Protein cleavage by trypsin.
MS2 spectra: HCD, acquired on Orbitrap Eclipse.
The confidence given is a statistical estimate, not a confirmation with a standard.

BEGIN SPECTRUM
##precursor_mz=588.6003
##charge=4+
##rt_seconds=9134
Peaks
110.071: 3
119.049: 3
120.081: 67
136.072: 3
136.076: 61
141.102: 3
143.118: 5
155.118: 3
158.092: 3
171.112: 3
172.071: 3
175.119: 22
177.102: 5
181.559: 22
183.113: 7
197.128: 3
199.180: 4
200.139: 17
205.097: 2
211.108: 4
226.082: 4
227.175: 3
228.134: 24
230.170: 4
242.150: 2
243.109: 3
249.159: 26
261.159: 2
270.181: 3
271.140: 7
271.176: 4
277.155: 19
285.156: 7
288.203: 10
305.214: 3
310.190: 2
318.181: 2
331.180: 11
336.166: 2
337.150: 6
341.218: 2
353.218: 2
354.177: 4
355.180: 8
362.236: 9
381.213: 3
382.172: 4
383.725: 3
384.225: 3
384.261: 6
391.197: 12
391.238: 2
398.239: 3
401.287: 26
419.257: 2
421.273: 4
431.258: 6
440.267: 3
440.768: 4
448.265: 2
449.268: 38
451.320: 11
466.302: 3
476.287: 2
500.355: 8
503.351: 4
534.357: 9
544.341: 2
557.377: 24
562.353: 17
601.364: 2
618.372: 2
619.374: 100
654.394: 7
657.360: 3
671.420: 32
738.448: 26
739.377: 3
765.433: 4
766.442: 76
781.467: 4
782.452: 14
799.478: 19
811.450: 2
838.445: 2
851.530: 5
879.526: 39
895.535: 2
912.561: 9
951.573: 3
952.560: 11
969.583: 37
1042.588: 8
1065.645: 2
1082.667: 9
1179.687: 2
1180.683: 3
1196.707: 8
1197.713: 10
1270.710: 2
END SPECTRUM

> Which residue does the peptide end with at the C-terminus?
Arginine, written R.

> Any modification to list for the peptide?
Yes - a TMTpro tag on the N-terminus.

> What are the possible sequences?
[TMTpro]-GSIGFLYLNIGLQNGVLLR [very high, 99%]

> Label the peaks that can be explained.
immonium F	120.081
immonium Y	136.076
int(IG-CO)	143.118
y1-NH3	158.092
int(IG)	171.112
int(NG)	172.071
y1	175.119
int(GF-CO)	177.102
int(LL-CO)	199.180
int(LN-CO)	200.139
int(GF)	205.097
int(LL)	227.175
int(LN)	228.134
int(LQ)	242.150
int(QN)	243.109
int(LY-CO)	249.159
int(FL)	261.159
int(GVL)	270.181
int(NGV)	271.140
y2-NH3	271.176
int(LY)	277.155
int(NIG)	285.156
y2	288.203
intact tag	305.214
int(IGF)	318.181
int(LNI)	341.218
b1	362.236
int(NGVL)	384.225
y3-NH3	384.261
int(YLN)	391.197
int(LNIG)	398.239
y3	401.287
a2	421.273
b2-H2O	431.258
y16 4+	448.265
b2	449.268
y4	500.355
a3	534.357
b3-H2O	544.341
y5	557.377
b3	562.353
b4-H2O	601.364
b4	619.374
y6-NH3	654.394
y6	671.420
a5	738.448
b5	766.442
y7-NH3	782.452
y7	799.478
a6	851.530
b6	879.526
y8	912.561
y9-NH3	952.560
y9	969.583
b7	1042.588
y10-NH3	1065.645
y10	1082.667
y11-NH3	1179.687
y11-NH3 13C	1180.683
y11	1196.707
y11 13C	1197.713